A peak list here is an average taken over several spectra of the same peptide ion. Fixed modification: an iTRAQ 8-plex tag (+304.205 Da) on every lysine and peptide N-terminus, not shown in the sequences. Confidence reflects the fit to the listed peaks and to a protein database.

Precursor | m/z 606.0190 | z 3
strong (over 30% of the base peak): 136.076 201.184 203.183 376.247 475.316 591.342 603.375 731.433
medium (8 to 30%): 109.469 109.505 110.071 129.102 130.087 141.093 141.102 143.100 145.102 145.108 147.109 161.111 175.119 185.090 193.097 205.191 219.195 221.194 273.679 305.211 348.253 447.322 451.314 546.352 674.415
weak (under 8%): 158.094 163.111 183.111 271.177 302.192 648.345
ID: AVAGAGVLSGYDK (confident, 99%)
Modifications: only the fixed ones
Molecular formula: C67[13C]14H134N20[15N]2O24
Monoisotopic mass: 1815.0352 Da
Share of listed intensity explained: 47%
Bond coverage: 7 of 12
Protein's organism: Arabidopsis thaliana
Residues whose order the peaks leave open: V7-D12
What each peak is: 136.076 Y immonium, 305.211 cleaved tag, 348.253 a1, 376.247 b1, 447.322 a2, 451.314 y1, 475.316 b2, 546.352 b3, 603.375 b4, 674.415 b5, 731.433 b6

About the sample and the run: The sample was obtained from Arabidopsis thaliana. Ion dissociation was performed by HCD.